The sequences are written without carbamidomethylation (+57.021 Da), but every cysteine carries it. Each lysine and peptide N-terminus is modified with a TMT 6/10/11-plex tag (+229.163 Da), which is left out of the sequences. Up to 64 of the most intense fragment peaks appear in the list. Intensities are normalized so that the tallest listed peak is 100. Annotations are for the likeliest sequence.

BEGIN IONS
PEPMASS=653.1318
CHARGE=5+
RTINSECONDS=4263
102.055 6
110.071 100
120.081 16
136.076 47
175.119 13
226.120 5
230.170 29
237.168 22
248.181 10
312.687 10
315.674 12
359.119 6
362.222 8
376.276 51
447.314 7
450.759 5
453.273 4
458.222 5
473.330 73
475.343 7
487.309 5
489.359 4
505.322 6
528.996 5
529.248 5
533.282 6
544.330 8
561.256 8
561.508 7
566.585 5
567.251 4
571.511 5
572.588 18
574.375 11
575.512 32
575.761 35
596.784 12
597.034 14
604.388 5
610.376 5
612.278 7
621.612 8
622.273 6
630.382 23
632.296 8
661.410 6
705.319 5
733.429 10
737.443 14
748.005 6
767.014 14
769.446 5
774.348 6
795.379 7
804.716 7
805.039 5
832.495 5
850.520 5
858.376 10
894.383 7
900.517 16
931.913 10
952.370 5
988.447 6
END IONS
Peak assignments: -
Match: no confident match
Neutral mass: 3260.623 Da

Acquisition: Species: Canis lupus. The sample: material: serum. The proteins were cleaved with trypsin. Instrument: Q Exactive.